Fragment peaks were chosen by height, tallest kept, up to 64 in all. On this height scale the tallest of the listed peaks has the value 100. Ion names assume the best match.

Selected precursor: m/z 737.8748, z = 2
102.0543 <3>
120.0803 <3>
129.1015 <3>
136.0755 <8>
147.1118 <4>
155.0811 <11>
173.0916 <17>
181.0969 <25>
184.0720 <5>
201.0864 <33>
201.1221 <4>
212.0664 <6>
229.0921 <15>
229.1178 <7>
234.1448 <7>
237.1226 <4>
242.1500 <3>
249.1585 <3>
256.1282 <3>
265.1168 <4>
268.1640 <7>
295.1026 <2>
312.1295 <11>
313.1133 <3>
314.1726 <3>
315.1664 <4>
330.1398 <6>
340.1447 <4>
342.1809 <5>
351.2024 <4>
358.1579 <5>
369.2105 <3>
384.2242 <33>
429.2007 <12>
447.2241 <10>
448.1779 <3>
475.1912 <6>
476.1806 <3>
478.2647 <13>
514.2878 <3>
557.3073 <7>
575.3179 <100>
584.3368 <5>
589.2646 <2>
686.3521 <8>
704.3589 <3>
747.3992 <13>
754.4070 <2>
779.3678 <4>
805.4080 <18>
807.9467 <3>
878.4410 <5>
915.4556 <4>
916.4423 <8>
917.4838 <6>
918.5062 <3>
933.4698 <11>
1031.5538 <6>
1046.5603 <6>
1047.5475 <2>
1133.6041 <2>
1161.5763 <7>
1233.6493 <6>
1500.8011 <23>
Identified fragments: 147.1118 -> y1, 234.1448 -> y2, 478.2647 -> y4, 575.3179 -> y5, 704.3589 -> y6, 805.4080 -> y7, 933.4698 -> y8, 1046.5603 -> y9, 1161.5763 -> y10, 201.0864 -> b2, 314.1726 -> b3, 429.2007 -> b4, 129.1015 -> y1-H2O, 557.3073 -> y5-H2O, 686.3521 -> y6-H2O, 915.4556 -> y8-H2O, 916.4423 -> y8-NH3, 173.0916 -> a2, 201.1221 -> LD-CO internal, 229.1178 -> LD internal, 242.1500 -> LQ internal, 342.1809 -> PPF internal, 358.1579 -> ELD internal, 102.0543 -> imm(E), 120.0803 -> imm(F)
Call: AELDLQTEPPFSK
How sure: very high, 99%
Monoisotopic mass: 1473.7351 Da
Precursor error: -0.1 ppm
Intensity explained: 52%
Cleavages seen: 10 of 12
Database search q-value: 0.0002

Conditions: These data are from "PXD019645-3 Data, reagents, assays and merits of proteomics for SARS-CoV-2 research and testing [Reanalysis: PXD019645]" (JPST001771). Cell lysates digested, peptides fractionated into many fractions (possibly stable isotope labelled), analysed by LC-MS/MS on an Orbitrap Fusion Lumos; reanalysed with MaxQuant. Experimental condition: material: cells. Digested with trypsin. The peptides were measured on Orbitrap Fusion Lumos.